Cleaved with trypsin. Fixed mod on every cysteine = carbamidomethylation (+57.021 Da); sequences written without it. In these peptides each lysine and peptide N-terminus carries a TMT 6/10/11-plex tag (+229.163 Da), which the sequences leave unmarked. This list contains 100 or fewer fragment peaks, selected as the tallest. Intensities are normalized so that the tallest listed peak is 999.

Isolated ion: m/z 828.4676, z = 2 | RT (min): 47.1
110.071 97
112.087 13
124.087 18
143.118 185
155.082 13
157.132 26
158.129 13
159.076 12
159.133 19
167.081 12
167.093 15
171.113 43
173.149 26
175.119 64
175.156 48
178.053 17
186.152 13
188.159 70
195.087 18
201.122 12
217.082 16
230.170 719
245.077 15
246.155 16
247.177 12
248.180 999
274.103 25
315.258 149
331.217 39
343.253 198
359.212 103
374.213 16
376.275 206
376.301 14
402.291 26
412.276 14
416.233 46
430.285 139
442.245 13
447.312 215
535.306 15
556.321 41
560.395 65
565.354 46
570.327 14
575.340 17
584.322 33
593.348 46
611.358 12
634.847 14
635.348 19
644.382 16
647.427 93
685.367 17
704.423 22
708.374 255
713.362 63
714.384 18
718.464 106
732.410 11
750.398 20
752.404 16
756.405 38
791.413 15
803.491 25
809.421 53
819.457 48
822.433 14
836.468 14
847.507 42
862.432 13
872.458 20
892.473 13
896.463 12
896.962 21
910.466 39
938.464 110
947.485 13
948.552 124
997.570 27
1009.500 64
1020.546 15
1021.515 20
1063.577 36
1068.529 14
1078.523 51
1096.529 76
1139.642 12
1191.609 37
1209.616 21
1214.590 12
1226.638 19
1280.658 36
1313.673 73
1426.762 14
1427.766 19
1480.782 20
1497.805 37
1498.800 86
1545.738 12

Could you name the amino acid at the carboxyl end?
Residue: lysine (K).

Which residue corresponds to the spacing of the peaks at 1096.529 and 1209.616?
Here the gap is 113.087, a match for leucine or isoleucine (L/I) with its residue mass of 113.084.

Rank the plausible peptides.
LSYDTEASIAK [99%]

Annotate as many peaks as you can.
[(376.275, "y1"), (447.312, "y2"), (560.395, "y3"), (647.427, "y4"), (718.464, "y5"), (847.507, "y6"), (948.552, "y7"), (1063.577, "y8"), (1226.638, "y9"), (1313.673, "y10"), (343.253, "b1"), (430.285, "b2"), (593.348, "b3"), (708.374, "b4"), (809.421, "b5"), (938.464, "b6"), (1009.500, "b7"), (1096.529, "b8"), (1209.616, "b9"), (1280.658, "b10"), (412.276, "b2-18"), (575.340, "b3-18"), (791.413, "b5-18"), (1078.523, "b8-18"), (1191.609, "b9-18"), (315.258, "a1"), (402.291, "a2"), (565.354, "a3"), (910.466, "a6"), (819.457, "precursor-18(2+)"), (230.170, "whole tag")]